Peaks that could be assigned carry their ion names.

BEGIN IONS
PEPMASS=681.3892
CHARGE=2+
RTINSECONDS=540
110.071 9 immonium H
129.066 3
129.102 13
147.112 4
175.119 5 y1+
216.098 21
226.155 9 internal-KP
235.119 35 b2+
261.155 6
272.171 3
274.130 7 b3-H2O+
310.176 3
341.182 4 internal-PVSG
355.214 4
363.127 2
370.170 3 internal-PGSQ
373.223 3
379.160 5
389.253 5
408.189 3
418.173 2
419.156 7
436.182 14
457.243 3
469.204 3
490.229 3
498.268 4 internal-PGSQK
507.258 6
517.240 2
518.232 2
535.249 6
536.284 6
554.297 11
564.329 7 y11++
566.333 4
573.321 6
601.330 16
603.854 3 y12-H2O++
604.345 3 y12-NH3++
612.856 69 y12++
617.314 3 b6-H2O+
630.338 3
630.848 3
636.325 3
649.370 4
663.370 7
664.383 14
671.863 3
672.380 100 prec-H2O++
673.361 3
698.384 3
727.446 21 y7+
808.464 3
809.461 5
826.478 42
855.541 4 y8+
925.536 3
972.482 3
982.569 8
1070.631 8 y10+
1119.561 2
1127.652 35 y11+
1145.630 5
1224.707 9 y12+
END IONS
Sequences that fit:
  HPGSQKPVSGVIR 99%
Mods: none; Calculated mass: 1360.7575 Da; Precursor error: +4.6 ppm; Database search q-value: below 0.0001; Protein match: Glycoside hydrolase family 2 sugar binding (Amuc_0539, B2UP07); Protein positions: 833-845; Order not fixed by the main ion series: S4-Q5, P7-I12
Probably mixed in: TNYGVPKPDKNK/2 at m/z 680.87, with y1+ 147.112, b2+ 216.098, y2+ 261.155, b3+ 379.160, y3+ 389.253, b4+ 436.182, b5+ 535.249, y5+ 601.330, y7+ 826.478, b9+ 972.482, y9+ 982.569, y10+ 1145.630

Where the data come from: Organism of origin: Akkermansia muciniphila ATCC BAA-835. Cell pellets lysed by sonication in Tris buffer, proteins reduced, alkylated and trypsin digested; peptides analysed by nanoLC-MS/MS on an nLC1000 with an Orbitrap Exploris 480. Sample conditions: strain: MucT (ATCC BAA-835); material: cells; medium: basal medium; treatment: vehicle control; time: 21 h. For digestion, trypsin was used. Instrument and fragmentation method: Orbitrap Exploris 480, HCD.